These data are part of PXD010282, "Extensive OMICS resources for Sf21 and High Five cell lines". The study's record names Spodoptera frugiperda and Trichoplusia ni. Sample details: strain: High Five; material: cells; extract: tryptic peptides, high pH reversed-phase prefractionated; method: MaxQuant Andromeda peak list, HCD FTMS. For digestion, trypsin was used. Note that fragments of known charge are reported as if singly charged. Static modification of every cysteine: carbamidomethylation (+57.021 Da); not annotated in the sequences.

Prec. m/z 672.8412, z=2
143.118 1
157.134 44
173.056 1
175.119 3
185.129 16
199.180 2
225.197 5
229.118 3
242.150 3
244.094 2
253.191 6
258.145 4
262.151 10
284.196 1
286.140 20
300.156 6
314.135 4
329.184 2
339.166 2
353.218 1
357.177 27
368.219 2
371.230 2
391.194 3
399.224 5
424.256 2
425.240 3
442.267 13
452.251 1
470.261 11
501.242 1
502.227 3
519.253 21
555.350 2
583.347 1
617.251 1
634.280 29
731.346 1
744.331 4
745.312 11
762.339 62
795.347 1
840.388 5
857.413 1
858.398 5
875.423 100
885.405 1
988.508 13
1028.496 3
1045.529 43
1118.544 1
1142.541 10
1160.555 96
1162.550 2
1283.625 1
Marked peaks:
mz,ion
175.119,y1
262.151,y2
391.194,y3
519.253,y4
634.280,y5
762.339,y6
875.423,y7
988.508,y8
1045.529,y9
1160.555,y10
185.129,b2
300.156,b3
357.177,b4
470.261,b5
583.347,b6
501.242,y4-H2O
502.227,y4-NH3
617.251,y5-NH3
744.331,y6-H2O
745.312,y6-NH3
857.413,y7-H2O
858.398,y7-NH3
1028.496,y9-NH3
1142.541,y10-H2O
339.166,b4-H2O
452.251,b5-H2O
157.134,a2
329.184,a4
442.267,a5
555.350,a6
173.056,int(DG)
229.118,int(ID)
242.150,int(LQ)
244.094,int(QD)
284.196,int(GLL)
286.140,int(IDG)
399.224,int(IDGL)
Best hit: AIDGLLQDQESR - almost certain
Calculated mass: 1343.6681 Da | Precursor mass error: -0.2 ppm | Explained intensity: 93% | Bonds covered: 10 of 11 | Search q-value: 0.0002 | Protein: Zinc finger protein ZPR1-like (LOC113507437, A0A7E5WYZ7) | Residues: 127-138 | Organism: Trichoplusia ni | Order not shown by the fragments: A1-I2